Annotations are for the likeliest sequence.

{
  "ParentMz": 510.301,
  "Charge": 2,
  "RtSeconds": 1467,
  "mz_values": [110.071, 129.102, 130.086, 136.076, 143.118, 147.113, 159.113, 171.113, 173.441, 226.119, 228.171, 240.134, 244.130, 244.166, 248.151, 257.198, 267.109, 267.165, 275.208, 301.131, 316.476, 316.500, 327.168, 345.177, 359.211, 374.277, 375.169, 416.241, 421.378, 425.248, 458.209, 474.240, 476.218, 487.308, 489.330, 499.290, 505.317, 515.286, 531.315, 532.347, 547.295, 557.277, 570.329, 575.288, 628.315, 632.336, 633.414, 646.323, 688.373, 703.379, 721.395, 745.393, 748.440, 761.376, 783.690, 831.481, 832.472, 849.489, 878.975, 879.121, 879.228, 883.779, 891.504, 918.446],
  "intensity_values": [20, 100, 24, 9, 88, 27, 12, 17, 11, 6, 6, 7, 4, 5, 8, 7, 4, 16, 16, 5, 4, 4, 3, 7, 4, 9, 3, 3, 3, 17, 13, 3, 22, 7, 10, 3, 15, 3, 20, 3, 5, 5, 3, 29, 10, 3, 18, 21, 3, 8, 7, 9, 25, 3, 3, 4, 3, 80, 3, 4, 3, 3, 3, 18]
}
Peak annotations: y1+ +K (147.113); y2+ +K (275.208); y3+ +V (374.277); y4+ +M (505.317); y5+ +K (633.414); y6+ +D (748.440); y7+ +T (849.489); y7++ (425.248); b2+ +GI (171.113); b5+ +TDK (515.286); b6+ +M (646.323); b7+ +V (745.393); y1-H2O+ (129.102); y1-NH3+ (130.086); y2-H2O+ (257.198); y4-H2O+ (487.308); y7-H2O+ (831.481); y7-H2O++ (416.241); b6-H2O+ (628.315); a2+ (143.118); a3+ (244.166); internal VK (228.171); internal DK (244.130); internal TDK-H2O (327.168); internal TDK (345.177); internal KMV (359.211); internal DKM (375.169); internal DKMV (474.240); internal TDKM (476.218)
Peptide call: GITDKMVKK (confident)
Mods: none
Monoisotopic mass: 1018.5845 Da
Explained intensity: 68%
Cleavages seen: 7 of 8
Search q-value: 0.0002
Species: Homo sapiens
Order not fixed by the main ion series: G1-I2

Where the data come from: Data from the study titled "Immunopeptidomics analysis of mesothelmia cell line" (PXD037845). The sample under study is from Homo sapiens. No protease was used to prepare these peptides. The data come from Orbitrap Fusion.